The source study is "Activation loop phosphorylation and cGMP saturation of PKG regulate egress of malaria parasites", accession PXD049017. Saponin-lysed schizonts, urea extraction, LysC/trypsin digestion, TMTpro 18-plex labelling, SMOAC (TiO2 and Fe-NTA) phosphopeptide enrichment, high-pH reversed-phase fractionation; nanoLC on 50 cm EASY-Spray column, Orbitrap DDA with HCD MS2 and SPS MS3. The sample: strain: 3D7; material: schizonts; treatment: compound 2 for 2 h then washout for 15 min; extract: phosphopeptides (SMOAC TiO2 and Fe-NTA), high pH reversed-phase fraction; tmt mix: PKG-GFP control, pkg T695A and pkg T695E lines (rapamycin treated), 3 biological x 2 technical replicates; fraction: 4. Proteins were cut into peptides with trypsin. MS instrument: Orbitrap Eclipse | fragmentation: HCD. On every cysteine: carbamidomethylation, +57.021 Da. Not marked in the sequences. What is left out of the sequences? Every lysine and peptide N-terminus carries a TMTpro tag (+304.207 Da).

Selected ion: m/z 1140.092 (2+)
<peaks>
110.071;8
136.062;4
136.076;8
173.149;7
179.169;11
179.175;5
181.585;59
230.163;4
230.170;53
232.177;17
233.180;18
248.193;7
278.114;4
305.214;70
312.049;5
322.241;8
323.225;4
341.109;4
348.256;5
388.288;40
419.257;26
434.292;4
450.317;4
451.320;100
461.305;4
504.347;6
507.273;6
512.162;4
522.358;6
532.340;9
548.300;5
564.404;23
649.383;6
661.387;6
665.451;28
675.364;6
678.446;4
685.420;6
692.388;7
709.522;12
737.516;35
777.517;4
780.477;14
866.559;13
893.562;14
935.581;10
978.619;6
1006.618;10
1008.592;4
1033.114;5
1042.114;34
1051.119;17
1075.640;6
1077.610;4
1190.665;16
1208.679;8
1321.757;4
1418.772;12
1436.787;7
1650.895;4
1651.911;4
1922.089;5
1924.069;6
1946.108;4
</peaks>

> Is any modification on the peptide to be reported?
Yes (phosphorylation on S3 and phosphorylation on S5).

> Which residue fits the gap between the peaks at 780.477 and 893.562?
Gap 113.085: leucine or isoleucine (L/I), residue mass 113.084.

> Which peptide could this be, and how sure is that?
KES(ph)AS(ph)DIDTIK (high, 99%)

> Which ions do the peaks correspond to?
451.32 y1
564.40 y2
665.45 y3
780.48 y4
893.56 y5
1008.59 y6
737.52 b1
866.56 b2
434.29 y1-NH3
1077.61 y7-H3PO4
935.58 b3-H3PO4
1006.62 b4-H3PO4
709.52 a1
305.21 tag ion